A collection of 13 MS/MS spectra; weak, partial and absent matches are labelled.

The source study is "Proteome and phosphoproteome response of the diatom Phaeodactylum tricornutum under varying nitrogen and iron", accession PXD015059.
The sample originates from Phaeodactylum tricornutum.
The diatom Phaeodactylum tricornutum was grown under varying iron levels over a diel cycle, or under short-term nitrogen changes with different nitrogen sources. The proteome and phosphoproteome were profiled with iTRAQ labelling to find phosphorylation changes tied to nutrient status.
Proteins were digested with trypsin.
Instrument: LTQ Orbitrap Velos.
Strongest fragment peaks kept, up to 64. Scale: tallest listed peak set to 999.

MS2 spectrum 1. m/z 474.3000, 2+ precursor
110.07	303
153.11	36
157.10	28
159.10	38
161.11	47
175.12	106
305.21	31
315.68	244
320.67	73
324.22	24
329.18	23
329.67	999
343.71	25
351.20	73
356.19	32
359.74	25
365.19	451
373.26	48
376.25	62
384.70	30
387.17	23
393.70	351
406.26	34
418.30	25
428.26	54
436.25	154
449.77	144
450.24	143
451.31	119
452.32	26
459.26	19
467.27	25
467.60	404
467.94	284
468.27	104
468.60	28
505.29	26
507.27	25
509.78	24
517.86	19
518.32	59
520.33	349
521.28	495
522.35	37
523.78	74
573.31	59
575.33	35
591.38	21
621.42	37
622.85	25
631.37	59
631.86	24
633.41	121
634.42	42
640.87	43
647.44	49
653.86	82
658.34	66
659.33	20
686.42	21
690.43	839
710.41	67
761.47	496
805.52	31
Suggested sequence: none found

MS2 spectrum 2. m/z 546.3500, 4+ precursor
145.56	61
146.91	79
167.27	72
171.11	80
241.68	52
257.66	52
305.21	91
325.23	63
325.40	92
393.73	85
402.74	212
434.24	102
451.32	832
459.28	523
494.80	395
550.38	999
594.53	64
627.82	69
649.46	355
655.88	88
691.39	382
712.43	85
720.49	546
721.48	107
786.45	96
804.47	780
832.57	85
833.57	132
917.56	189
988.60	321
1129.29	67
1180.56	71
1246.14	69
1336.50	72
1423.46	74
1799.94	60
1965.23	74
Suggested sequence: unknown

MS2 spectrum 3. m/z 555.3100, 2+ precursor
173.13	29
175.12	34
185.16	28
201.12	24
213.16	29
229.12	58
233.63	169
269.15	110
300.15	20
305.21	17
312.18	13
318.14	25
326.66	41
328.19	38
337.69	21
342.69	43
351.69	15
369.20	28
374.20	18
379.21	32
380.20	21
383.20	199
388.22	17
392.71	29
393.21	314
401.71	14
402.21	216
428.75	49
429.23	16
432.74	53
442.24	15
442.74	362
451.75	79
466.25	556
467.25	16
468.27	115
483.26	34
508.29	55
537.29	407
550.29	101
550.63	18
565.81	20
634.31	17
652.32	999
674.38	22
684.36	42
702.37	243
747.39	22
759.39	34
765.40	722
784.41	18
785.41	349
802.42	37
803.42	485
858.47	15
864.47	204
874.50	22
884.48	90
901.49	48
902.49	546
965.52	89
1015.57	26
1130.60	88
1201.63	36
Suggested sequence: unassigned

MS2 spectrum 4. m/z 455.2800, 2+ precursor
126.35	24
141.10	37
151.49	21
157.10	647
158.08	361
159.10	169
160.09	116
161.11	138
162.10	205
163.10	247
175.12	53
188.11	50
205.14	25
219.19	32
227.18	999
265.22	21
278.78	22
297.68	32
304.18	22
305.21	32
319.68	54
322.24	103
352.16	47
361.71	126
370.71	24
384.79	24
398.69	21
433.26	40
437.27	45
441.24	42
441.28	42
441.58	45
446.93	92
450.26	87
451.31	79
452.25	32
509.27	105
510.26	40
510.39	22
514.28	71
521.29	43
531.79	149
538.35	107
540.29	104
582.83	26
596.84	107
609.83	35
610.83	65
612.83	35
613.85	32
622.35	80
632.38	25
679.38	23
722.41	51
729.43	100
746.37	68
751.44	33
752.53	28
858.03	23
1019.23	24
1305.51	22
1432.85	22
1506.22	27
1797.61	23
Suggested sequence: unidentified

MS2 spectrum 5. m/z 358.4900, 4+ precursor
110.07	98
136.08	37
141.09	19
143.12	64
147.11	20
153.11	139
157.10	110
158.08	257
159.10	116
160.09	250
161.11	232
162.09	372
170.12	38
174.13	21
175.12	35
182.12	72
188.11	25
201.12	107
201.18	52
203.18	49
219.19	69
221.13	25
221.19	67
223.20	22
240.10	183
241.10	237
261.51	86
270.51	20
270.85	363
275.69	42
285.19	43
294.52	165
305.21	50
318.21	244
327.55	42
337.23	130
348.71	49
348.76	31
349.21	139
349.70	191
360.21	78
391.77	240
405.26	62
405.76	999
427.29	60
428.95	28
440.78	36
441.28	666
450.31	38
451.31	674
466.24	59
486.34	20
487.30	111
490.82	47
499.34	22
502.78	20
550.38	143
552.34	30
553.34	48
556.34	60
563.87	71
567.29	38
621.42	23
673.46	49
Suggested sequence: [iTRAQ8plex]-RLVHAVK[iTRAQ8plex] - uncertain
Annotation: 110.07 imm. H; 270.85 b4+++; 275.69 y2++; 294.52 b5+++; 327.55 b6+++; 337.23 b3++; 405.76 b4++; 441.28 b5++; 451.31 y1+; 490.82 b6++; 550.38 y2+; 621.42 y3+; 673.46 b3+

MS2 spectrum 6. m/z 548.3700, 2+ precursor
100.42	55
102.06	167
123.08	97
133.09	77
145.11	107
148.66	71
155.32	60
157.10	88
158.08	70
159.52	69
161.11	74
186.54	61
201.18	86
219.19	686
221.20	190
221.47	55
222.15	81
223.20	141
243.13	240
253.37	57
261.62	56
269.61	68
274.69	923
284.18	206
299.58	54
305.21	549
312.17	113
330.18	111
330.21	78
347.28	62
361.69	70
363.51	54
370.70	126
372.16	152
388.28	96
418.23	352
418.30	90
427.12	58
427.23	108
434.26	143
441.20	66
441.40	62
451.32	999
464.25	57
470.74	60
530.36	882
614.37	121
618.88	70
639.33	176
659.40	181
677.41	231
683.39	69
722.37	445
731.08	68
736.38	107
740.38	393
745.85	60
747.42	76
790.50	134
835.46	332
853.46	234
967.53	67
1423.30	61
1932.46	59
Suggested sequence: none found

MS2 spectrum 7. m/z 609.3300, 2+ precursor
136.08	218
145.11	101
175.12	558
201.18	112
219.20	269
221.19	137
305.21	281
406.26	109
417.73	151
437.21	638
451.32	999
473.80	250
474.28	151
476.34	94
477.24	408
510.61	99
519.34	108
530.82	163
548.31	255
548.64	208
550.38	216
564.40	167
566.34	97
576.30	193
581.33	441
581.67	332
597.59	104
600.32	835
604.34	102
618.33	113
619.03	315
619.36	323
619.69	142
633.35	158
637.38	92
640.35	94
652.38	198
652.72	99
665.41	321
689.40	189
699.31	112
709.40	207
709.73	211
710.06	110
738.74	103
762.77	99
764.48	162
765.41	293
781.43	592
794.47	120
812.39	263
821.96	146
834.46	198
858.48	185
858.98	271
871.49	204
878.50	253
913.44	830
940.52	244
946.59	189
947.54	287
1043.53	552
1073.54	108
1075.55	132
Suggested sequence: [iTRAQ8plex]-TIFDFDR - outside chance
Annotation: 175.12 y1+; 305.21 intact tag; 406.26 b1+; 437.21 y3+; 519.34 b2+; 600.32 p-H2O++; 699.31 y5+; 781.43 b4+; 812.39 y6+; 1043.53 b6+

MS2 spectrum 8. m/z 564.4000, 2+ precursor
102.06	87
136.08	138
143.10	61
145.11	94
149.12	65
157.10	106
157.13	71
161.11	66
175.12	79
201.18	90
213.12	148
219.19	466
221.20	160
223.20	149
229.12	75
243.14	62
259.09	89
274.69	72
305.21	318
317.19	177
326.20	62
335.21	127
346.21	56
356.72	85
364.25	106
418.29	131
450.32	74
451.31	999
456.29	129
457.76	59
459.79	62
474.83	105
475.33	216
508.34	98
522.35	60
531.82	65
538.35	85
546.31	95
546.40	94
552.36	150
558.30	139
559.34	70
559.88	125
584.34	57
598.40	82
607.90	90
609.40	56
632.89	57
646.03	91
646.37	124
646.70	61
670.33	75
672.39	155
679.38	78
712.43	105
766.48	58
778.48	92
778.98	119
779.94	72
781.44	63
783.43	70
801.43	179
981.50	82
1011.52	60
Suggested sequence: unidentified

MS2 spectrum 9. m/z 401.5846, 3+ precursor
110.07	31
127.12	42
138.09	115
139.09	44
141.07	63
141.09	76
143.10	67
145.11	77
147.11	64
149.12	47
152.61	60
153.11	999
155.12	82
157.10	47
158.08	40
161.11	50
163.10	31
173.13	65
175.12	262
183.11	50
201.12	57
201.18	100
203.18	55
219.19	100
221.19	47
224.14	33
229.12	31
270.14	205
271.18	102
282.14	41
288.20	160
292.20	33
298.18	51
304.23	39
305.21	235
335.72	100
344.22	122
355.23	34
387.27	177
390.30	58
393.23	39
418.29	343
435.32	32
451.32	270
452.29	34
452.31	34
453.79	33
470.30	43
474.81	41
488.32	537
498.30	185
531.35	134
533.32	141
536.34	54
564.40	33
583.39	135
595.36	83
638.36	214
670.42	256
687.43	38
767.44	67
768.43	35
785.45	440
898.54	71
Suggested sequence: [iTRAQ8plex]-LDVPSVIR - uncertain
Annotation: 175.12 y1+; 271.18 y2-NH3+; 288.20 y2+; 335.72 y6++; 387.27 y3+; 390.30 a1+; 393.23 y7++; 418.29 b1+; 533.32 b2+; 670.42 y6+; 767.44 y7-H2O+; 768.43 y7-NH3+; 785.45 y7+

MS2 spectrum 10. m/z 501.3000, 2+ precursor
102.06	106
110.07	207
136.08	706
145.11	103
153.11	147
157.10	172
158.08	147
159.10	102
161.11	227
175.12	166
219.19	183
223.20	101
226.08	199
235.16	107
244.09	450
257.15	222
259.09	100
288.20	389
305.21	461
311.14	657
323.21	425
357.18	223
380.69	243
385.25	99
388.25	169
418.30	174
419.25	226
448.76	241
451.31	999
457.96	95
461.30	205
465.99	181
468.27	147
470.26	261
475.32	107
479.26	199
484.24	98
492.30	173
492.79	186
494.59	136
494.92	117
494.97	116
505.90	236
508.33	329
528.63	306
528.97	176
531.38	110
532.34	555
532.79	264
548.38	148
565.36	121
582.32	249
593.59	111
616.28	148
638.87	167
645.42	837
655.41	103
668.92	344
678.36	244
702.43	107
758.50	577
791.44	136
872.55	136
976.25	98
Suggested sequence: [Acetyl]-NSLLFPLR - uncertain
Annotation: 175.12 y1+; 226.08 b2-H2O+; 244.09 b2+; 288.20 y2+; 323.21 y5++; 357.18 b3+; 385.25 y3+; 470.26 b4+; 645.42 y5+; 758.50 y6+

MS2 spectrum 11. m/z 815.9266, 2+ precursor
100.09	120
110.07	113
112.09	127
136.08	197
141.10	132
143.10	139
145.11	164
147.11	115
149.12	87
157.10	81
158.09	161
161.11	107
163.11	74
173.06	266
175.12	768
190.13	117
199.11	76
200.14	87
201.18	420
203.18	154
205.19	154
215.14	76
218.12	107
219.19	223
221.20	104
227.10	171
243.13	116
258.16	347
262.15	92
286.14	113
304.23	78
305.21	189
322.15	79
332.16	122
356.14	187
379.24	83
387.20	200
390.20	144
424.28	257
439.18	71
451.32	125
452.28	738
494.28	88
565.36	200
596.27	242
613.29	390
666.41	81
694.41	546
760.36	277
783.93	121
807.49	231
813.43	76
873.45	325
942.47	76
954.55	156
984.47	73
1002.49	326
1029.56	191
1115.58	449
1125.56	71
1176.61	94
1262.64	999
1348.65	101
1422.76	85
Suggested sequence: [iTRAQ8plex]-FIEIFPEEM[Oxidation]R - probable
PTMs: an iTRAQ 8-plex tag on the N-terminus and oxidation on M9
Annotation: 112.09 imm. R-NH3; 158.09 y1-NH3+; 175.12 y1+; 258.16 y2-CH4SO+; 305.21 intact tag; 322.15 y2+; 356.14 internal-PEE; 387.20 y3-CH4SO+; 390.20 internal-EIF; 424.28 a1+; 452.28 b1+; 565.36 b2+; 613.29 y5-CH4SO+; 666.41 a3+; 694.41 b3+; 760.36 y6-CH4SO+; 783.93 p-CH4SO++; 807.49 b4+; 873.45 y7-CH4SO+; 954.55 b5+; 1002.49 y8-CH4SO+; 1115.58 y9-CH4SO+

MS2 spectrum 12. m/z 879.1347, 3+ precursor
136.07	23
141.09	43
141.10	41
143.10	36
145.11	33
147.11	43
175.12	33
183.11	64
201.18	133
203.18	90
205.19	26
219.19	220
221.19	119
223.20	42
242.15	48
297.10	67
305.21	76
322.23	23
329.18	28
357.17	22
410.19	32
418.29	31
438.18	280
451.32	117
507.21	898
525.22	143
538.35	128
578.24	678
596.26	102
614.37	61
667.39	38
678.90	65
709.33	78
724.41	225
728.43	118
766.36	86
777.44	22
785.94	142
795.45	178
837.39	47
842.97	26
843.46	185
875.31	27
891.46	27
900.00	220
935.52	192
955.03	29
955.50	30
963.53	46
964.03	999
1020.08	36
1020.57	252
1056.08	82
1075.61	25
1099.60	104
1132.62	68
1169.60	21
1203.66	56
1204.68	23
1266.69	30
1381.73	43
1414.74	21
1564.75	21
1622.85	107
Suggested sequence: no confident match

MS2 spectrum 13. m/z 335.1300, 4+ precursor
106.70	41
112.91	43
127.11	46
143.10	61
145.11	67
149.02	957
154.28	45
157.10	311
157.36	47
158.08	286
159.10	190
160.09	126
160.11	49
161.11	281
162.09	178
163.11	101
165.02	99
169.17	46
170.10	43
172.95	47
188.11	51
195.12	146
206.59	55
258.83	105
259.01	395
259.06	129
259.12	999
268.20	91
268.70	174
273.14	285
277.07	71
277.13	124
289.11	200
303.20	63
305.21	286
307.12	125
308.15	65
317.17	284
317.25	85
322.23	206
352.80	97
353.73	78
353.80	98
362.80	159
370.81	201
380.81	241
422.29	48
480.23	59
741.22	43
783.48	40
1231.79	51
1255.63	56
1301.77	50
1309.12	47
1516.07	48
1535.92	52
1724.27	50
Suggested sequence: unidentified